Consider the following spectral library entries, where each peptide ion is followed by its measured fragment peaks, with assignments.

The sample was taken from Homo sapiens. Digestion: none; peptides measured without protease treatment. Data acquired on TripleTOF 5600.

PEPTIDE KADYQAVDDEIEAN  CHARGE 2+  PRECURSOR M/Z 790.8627
{1135.493, 999} "b10";{1135.475, 527};
{1135.504, 471};{1248.585, 394} "b11";
{1579.684, 368};{1135.517, 336};
{776.379, 328};{776.400, 292} "b7";
{1135.561, 285};{1377.617, 259} "b12";
{1377.653, 259};{1377.663, 259};
{1248.555, 259};{1579.806, 250};
{1135.532, 233};{204.098, 208} "y2";
{1248.540, 199} "y11-H2O";{1248.603, 195};
{1135.551, 191};{659.316, 182} "b6-H2O";
{133.063, 180} "y1";{1006.478, 178};
{689.317, 168} "b12++";{776.387, 166};
{677.297, 160};{677.334, 155} "b6";
{1377.594, 153};{677.356, 151};
{1135.466, 145};{1219.523, 144};
{891.449, 143} "b8";{1132.496, 140};
{886.382, 139} "y8-H2O";{1027.034, 139};
{1006.470, 138} "b9";{1072.426, 137};
{360.107, 137} "int(DDE)";{407.167, 137};
{1021.451, 134};{1006.520, 133};
{407.150, 130};{723.276, 123};
{133.056, 121};{333.142, 120} "y3";
{692.288, 115};{572.244, 115};
{315.126, 115} "y3-H2O";{1377.636, 114};
{333.145, 113};{231.062, 107};
{606.284, 106} "b5";{1448.720, 104} "b13";
{577.283, 104};{568.248, 102} "b10++";
{204.104, 102};{1377.574, 102};
{1377.585, 102};{1377.603, 102};
{1248.611, 97};{1248.639, 97};
{1248.657, 97};{292.126, 97};
{541.201, 95};{488.182, 94}
Est. probability: 99%